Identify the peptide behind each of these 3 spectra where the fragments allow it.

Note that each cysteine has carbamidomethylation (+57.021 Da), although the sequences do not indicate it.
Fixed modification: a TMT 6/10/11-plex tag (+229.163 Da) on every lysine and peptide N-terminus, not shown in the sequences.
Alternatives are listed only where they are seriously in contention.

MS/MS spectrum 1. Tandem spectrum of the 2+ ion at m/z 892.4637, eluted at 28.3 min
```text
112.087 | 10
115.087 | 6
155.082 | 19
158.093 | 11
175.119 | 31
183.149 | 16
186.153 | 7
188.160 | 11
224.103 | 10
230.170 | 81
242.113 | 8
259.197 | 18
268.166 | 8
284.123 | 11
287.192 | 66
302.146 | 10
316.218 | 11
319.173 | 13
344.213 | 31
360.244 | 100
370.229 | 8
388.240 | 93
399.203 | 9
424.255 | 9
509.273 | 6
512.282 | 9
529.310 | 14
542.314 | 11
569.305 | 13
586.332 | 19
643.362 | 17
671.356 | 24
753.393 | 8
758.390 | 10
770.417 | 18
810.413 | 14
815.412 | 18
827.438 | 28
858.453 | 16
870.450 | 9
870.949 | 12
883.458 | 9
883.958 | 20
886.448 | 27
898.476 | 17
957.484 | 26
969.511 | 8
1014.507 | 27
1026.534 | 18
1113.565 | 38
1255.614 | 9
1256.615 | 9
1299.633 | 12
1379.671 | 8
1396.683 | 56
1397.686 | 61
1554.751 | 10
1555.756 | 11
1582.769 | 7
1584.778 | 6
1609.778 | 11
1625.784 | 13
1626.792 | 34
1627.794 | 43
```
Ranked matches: {"GTPGESGAAGPSGPIGSR": "near certain"}
Error: +3.7 ppm
From protein: Collagen alpha-2(I) chain (Col1a2, Q01149)
Precursor neutral mass: 1782.913 Da
Peak annotations:
```text
112.087 | 10 imm(R-NH3)
115.087 | 6 unknown
155.082 | 19 int PG
158.093 | 11 y1-NH3
175.119 | 31 y1
183.149 | 16 unknown
186.153 | 7 unknown
188.160 | 11 unknown
224.103 | 10 int GPS-H2O
230.170 | 81 intact tag
242.113 | 8 int GPS
259.197 | 18 a1
268.166 | 8 int GPI
284.123 | 11 int PGE
287.192 | 66 b1
302.146 | 10 y3-NH3
316.218 | 11 unknown
319.173 | 13 y3
344.213 | 31 unknown
360.244 | 100 a2
370.229 | 8 b2-H2O
388.240 | 93 b2
399.203 | 9 unknown
424.255 | 9 unknown
509.273 | 6 int PSGPIG
512.282 | 9 y5-NH3
529.310 | 14 y5
542.314 | 11 b4
569.305 | 13 y6-NH3
586.332 | 19 y6
643.362 | 17 a5
671.356 | 24 b5
753.393 | 8 y8-NH3
758.390 | 10 b6
770.417 | 18 y8
810.413 | 14 y9-NH3
815.412 | 18 b7
827.438 | 28 y9
858.453 | 16 a8
870.450 | 9 unknown
870.949 | 12 unknown
883.458 | 9 p-H2O++
883.958 | 20 unknown
886.448 | 27 b8
898.476 | 17 y10
957.484 | 26 b9
969.511 | 8 y11
1014.507 | 27 b10
1026.534 | 18 y12
1113.565 | 38 y13
1255.614 | 9 b13
1256.615 | 9 b13 iso1
1299.633 | 12 y15
1379.671 | 8 unknown
1396.683 | 56 y16
1397.686 | 61 y16 iso1
1554.751 | 10 unknown
1555.756 | 11 unknown
1582.769 | 7 unknown
1584.778 | 6 unknown
1609.778 | 11 unknown
1625.784 | 13 unknown
1626.792 | 34 unknown
1627.794 | 43 unknown
```

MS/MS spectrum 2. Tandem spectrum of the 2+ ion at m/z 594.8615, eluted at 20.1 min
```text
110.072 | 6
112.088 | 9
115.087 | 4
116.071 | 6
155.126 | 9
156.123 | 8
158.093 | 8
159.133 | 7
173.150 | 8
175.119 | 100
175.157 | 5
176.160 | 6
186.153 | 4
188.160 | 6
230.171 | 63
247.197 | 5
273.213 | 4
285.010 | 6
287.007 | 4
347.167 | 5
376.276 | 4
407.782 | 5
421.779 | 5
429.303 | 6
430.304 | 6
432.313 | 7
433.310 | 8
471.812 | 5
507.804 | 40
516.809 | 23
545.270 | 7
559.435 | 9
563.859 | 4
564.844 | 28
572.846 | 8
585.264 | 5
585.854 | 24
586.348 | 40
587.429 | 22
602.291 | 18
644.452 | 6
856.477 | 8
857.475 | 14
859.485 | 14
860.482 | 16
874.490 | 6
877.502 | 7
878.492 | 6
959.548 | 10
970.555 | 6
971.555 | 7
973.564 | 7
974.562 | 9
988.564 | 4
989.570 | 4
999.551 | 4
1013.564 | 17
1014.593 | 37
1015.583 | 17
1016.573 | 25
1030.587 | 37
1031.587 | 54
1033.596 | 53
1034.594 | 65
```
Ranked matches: {"KGPTGDR": "likely"}
Precursor neutral mass: 1187.708 Da
Peak annotations:
```text
110.072 | 6 unknown
112.088 | 9 imm(R-NH3)
115.087 | 4 unknown
116.071 | 6 unknown
155.126 | 9 unknown
156.123 | 8 unknown
158.093 | 8 y1-NH3
159.133 | 7 unknown
173.150 | 8 unknown
175.119 | 100 y1
175.157 | 5 unknown
176.160 | 6 unknown
186.153 | 4 unknown
188.160 | 6 unknown
230.171 | 63 intact tag
247.197 | 5 unknown
273.213 | 4 unknown
285.010 | 6 unknown
287.007 | 4 unknown
347.167 | 5 y3
376.276 | 4 unknown
407.782 | 5 unknown
421.779 | 5 b4++
429.303 | 6 unknown
430.304 | 6 unknown
432.313 | 7 unknown
433.310 | 8 unknown
471.812 | 5 unknown
507.804 | 40 b6++
516.809 | 23 unknown
545.270 | 7 y5
559.435 | 9 a1
563.859 | 4 unknown
564.844 | 28 unknown
572.846 | 8 unknown
585.264 | 5 y6-NH3
585.854 | 24 p-H2O++
586.348 | 40 p-NH3++
587.429 | 22 b1
602.291 | 18 y6
644.452 | 6 b2
856.477 | 8 unknown
857.475 | 14 unknown
859.485 | 14 unknown
860.482 | 16 unknown
874.490 | 6 unknown
877.502 | 7 unknown
878.492 | 6 unknown
959.548 | 10 unknown
970.555 | 6 unknown
971.555 | 7 unknown
973.564 | 7 unknown
974.562 | 9 unknown
988.564 | 4 unknown
989.570 | 4 unknown
999.551 | 4 unknown
1013.564 | 17 unknown
1014.593 | 37 b6
1015.583 | 17 unknown
1016.573 | 25 unknown
1030.587 | 37 unknown
1031.587 | 54 unknown
1033.596 | 53 unknown
1034.594 | 65 unknown
```

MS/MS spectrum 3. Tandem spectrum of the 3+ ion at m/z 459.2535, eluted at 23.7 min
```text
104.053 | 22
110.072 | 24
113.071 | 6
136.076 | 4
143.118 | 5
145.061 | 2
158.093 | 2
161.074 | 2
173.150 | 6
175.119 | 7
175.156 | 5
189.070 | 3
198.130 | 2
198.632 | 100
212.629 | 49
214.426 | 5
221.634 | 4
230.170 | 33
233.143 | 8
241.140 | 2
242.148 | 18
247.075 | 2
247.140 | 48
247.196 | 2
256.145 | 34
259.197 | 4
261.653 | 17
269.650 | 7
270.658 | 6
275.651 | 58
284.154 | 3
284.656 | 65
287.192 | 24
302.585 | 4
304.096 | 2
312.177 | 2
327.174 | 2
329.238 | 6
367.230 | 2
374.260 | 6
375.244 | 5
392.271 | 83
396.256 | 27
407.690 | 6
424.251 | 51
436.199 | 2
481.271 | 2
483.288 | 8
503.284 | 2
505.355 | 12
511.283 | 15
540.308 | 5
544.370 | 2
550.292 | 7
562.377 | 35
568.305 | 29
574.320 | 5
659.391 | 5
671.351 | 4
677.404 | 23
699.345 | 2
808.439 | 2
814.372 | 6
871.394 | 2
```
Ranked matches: {"GHSGM(+15.99)DGLK": "likely"}
Precursor neutral mass: 1374.739 Da
Peak annotations:
```text
104.053 | 22 imm(M)
110.072 | 24 imm(H)
113.071 | 6 unknown
136.076 | 4 unknown
143.118 | 5 unknown
145.061 | 2 int SG
158.093 | 2 unknown
161.074 | 2 unknown
173.150 | 6 unknown
175.119 | 7 unknown
175.156 | 5 unknown
189.070 | 3 unknown
198.130 | 2 unknown
198.632 | 100 unknown
212.629 | 49 b2++
214.426 | 5 unknown
221.634 | 4 unknown
230.170 | 33 intact tag
233.143 | 8 unknown
241.140 | 2 unknown
242.148 | 18 unknown
247.075 | 2 unknown
247.140 | 48 b3-H2O++
247.196 | 2 unknown
256.145 | 34 b3++
259.197 | 4 a1
261.653 | 17 unknown
269.650 | 7 unknown
270.658 | 6 unknown
275.651 | 58 b4-H2O++
284.154 | 3 unknown
284.656 | 65 b4++
287.192 | 24 b1
302.585 | 4 unknown
304.096 | 2 unknown
312.177 | 2 unknown
327.174 | 2 unknown
329.238 | 6 unknown
367.230 | 2 unknown
374.260 | 6 unknown
375.244 | 5 unknown
392.271 | 83 unknown
396.256 | 27 a2
407.690 | 6 unknown
424.251 | 51 b2
436.199 | 2 unknown
481.271 | 2 unknown
483.288 | 8 a3
503.284 | 2 unknown
505.355 | 12 unknown
511.283 | 15 b3
540.308 | 5 a4
544.370 | 2 unknown
550.292 | 7 b4-H2O
562.377 | 35 unknown
568.305 | 29 b4
574.320 | 5 unknown
659.391 | 5 unknown
671.351 | 4 unknown
677.404 | 23 unknown
699.345 | 2 unknown
808.439 | 2 y5
814.372 | 6 unknown
871.394 | 2 unknown
```

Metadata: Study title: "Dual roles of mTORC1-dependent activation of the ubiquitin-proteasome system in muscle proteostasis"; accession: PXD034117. organism=Mus musculus. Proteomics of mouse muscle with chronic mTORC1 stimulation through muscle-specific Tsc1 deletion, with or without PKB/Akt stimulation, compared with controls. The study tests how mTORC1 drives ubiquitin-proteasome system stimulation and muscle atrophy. Recorded for this sample: material: skeletal muscle. The digesting enzyme was trypsin. Tandem mass spectra were obtained on Q Exactive HF.